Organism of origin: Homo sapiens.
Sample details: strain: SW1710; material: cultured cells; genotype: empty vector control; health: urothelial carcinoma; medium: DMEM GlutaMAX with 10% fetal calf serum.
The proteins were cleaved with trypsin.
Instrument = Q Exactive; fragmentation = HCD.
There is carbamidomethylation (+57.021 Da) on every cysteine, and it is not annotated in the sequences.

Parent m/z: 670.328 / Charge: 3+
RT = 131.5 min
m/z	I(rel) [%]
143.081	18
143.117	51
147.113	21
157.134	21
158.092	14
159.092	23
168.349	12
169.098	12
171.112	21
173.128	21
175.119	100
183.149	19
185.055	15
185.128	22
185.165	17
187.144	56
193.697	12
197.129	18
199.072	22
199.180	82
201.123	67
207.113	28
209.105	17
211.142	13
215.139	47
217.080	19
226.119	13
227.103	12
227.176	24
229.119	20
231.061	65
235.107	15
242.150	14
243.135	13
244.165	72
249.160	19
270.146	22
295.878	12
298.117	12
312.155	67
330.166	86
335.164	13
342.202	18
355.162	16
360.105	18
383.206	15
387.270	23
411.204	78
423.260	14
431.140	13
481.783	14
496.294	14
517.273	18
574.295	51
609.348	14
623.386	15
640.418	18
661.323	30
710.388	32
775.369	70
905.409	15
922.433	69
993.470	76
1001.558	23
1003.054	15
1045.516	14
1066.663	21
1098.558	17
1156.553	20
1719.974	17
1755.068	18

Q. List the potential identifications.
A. [Gln->pyro-Glu]-QWLIDTLYAFNSGNVER
Chance of being right: 90%

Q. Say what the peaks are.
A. 175.119 (y1), 517.273 (y4), 574.295 (y5), 661.323 (y6), 775.369 (y7), 922.433 (y8), 993.470 (y9), 1156.553 (y10), 298.117 (b2), 411.204 (b3), 158.092 (y1-NH3), 905.409 (y8-NH3), 383.206 (a3), 312.155 (int IDT-H2O), 330.166 (int IDT), 342.202 (int LID), 159.092 (imm W)

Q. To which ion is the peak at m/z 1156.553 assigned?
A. The peak at m/z 1156.553 is assigned to y10, which represents the last 10 residues (YAFNSGNVER), charge 1+.

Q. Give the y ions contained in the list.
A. y1, y4, y5, y6, y7, y8, y9 and y10.